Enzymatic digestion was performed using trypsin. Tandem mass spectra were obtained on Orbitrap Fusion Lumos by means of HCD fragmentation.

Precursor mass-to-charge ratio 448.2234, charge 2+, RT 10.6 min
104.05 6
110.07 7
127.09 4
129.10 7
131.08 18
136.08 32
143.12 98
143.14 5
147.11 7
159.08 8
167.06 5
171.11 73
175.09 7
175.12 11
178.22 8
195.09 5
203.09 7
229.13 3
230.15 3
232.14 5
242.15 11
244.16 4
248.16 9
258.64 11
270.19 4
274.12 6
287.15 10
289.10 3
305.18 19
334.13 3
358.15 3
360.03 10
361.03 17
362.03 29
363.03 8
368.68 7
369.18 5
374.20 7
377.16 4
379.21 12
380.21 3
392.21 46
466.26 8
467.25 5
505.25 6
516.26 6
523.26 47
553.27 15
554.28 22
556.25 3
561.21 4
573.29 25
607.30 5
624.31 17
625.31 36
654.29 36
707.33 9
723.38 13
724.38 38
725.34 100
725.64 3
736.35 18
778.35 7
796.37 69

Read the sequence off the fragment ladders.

Neutral mass 894.432 Da (precursor m/z 448.2234, 2+).

Here is the y series, read from the C-terminus and starting from water plus a proton (19.018):
y1 147.11: +128.09 = K
y2 248.16: +101.05 = T
y3 305.18: +57.02 = G
y5 523.26: +218.08 = tentatively A + M(+15.99), or M + S, order unknown
y6 654.29: +131.03 = M
y7 725.34: +71.05 = A
y8 796.37: +71.03 = A
Whole peptide (MH+) minus the last y ion: 99.07 = V

b ions read from the N-terminal end; the starting point is a proton (1.007):
b2 171.11: +170.10 = tentatively A + V, or G + L/I, order unknown
b3 242.15: +71.04 = A

The steps fix VAAM<gap 218.08>GTK, where a mass stands for residues that they leave open.

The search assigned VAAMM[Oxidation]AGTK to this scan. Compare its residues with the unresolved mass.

- M[Oxidation]A: calculated 218.073, observed 218.08
Total: 894.430 Da calculated, 894.432 Da from the precursor.

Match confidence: firm
Ions assigned:
m/z 104.05: immonium M
m/z 129.10: y1-18
m/z 131.08: int GT-28
m/z 143.12: a2
m/z 147.11: y1
m/z 159.08: int GT
m/z 171.11: b2
m/z 175.09: int AM-28
m/z 203.09: int AM
m/z 230.15: y2-18
m/z 242.15: b3
m/z 248.16: y2
m/z 274.12: int AAM
m/z 305.18: y3
m/z 505.25: y5-18
m/z 523.26: y5
m/z 654.29: y6
m/z 707.33: y7-18
m/z 725.34: y7
m/z 778.35: y8-18
m/z 796.37: y8